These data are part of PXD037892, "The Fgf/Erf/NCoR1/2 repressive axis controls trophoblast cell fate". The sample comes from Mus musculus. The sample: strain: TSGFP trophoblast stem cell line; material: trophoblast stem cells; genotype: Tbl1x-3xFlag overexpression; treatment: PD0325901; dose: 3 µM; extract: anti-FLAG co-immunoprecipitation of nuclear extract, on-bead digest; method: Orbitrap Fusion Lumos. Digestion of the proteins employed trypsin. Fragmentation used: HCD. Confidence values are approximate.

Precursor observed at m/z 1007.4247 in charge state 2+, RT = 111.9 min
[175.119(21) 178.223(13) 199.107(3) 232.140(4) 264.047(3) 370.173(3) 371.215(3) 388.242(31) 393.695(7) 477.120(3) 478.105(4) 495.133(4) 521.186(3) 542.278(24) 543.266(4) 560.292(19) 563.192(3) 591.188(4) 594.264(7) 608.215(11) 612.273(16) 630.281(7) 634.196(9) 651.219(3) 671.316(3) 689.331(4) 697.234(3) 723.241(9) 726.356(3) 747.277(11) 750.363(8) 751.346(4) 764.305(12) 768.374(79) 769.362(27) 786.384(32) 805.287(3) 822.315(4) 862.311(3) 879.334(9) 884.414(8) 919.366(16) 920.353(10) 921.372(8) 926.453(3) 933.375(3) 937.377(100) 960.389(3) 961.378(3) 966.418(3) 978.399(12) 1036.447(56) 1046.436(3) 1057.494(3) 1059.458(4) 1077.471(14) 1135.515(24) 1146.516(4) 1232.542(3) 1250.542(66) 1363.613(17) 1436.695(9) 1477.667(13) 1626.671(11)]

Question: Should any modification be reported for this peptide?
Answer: Yes, methylthio (MMTS) blocking on C6 and trioxidation on C12.

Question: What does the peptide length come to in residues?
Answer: It contains 19 residues.

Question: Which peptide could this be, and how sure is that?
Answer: GVSGSC(mmts)NIDVVC(triox)PEGDGRR
Confidence: high, 90%

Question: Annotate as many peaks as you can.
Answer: 175.119 (y1) | 264.047 (internal C(mmts)N) | 370.173 (b5-H2O) | 371.215 (y3-NH3) | 388.242 (y3) | 542.278 (y5-H2O) | 543.266 (y5-NH3) | 560.292 (y5) | 612.273 (internal PEGDGR) | 634.196 (b7-NH3) | 651.219 (b7) | 671.316 (y6-H2O) | 689.331 (y6) | 747.277 (b8-NH3) | 764.305 (b8) | 768.374 (y7-H2O) | 769.362 (y7-NH3) | 786.384 (y7) | 862.311 (b9-NH3) | 879.334 (b9) | 919.366 (y8-H2O) | 937.377 (y8) | 960.389 (b10-H2O) | 961.378 (b10-NH3) | 978.399 (b10) | 1036.447 (y9) | 1059.458 (b11-H2O) | 1077.471 (b11) | 1135.515 (y10) | 1232.542 (y11-H2O) | 1250.542 (y11) | 1477.667 (y13) | 1626.671 (y14)

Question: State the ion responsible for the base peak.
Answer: m/z 937.377 is due to y8, that is, the last 8 residues (CPEGDGRR), charge 1+.

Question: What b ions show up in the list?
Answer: b7, b8, b9, b10 and b11.

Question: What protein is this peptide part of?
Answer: Protease 1 (P15636, Achromobacter lyticus), residues 206 to 224.